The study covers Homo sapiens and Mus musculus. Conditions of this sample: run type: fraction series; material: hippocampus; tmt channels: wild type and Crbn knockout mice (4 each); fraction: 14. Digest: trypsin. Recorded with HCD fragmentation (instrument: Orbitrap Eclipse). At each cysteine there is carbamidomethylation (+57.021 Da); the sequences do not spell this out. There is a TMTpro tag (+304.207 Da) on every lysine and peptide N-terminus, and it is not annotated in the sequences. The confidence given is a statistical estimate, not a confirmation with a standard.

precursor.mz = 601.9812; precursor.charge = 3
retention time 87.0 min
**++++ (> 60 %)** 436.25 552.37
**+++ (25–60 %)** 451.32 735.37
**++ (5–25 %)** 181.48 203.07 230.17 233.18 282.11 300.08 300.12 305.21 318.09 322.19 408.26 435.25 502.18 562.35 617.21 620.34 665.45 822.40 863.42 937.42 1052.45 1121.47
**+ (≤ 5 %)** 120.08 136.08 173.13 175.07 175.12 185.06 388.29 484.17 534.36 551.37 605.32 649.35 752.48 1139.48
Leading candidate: MPSDSDDSLTK
ID confidence: high
Modified residues: only the fixed ones
Formula: C63[13C]14H128N14[15N]4O28S
Calculated mass: 1802.9217 Da
Intensity explained: 84%
Bond coverage: 9 of 10
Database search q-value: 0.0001
Precursor neutral mass: 1802.922 Da
Order taken from the database: P2-S3
Marked peaks: 436.25: b1+ | 552.37: y2+ | 451.32: y1+ | 735.37: b4+ | 305.21: tag ion | 408.26: a1+ | 1121.47: b8-H2O+ | 620.34: b3+ | 203.07: internal SD | 1052.45: b7+ | 937.42: b6+ | 665.45: y3+ | 300.08: internal DSD-H2O | 300.12: internal PSD | 822.40: b5+ | 617.21: internal PSDSDD | 282.11: internal PSD-H2O | 502.18: internal PSDSD | 318.09: internal DSD | 534.36: y2-H2O+ | 1139.48: b8+ | 175.07: internal SD-CO | 185.06: internal SD-H2O | 752.48: y4+